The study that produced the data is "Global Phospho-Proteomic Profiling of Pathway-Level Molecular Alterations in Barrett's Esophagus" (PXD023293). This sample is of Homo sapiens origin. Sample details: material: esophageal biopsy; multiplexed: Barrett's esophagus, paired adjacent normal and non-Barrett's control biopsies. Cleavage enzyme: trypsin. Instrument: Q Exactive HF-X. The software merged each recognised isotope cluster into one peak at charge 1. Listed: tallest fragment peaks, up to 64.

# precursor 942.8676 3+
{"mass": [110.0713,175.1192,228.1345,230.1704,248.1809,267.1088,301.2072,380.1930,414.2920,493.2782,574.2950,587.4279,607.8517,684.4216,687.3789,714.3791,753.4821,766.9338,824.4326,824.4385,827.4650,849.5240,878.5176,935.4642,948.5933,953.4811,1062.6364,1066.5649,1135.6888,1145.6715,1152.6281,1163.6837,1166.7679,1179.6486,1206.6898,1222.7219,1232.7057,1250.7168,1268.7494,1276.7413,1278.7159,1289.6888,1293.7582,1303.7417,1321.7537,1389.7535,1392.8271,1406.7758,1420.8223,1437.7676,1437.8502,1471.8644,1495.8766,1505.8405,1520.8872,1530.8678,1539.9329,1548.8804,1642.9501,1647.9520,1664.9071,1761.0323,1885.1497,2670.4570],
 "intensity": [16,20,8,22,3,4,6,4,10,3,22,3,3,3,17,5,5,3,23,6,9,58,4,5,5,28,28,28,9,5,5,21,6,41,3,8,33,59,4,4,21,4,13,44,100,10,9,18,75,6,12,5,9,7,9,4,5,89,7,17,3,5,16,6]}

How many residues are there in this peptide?
21 residues.

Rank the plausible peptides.
#1 [TMT6plex]-K[TMT6plex]FDVNTSAVQVLIEHIGNLDR 99%

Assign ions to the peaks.
y1: 175.12
y5: 574.30
y6: 687.38
y7: 824.44
y8: 953.48
y9: 1066.56
y10: 1179.65
y11: 1278.72
y12: 1406.78
y13: 1505.84
b1: 587.43
b3: 849.52
b4: 948.59
b5: 1062.64
b6: 1163.68
b7: 1250.72
b8: 1321.75
b9: 1420.82
b10: 1548.88
b11: 1647.95
b12: 1761.03
y8-H2O: 935.46
y12-NH3: 1389.75
b6-H2O: 1145.67
b7-H2O: 1232.71
b8-H2O: 1303.74
b10-H2O: 1530.87
a6: 1135.69
a7: 1222.72
a8: 1293.76
a9: 1392.83
a10: 1520.89
int. VQ: 228.13
int. EH: 267.11
int. IEH: 380.19
int. LIEH: 493.28
imm(H): 110.07
intact tag: 230.17

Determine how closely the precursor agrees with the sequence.
theoretical_mz=942.8675; error=+0.2 ppm.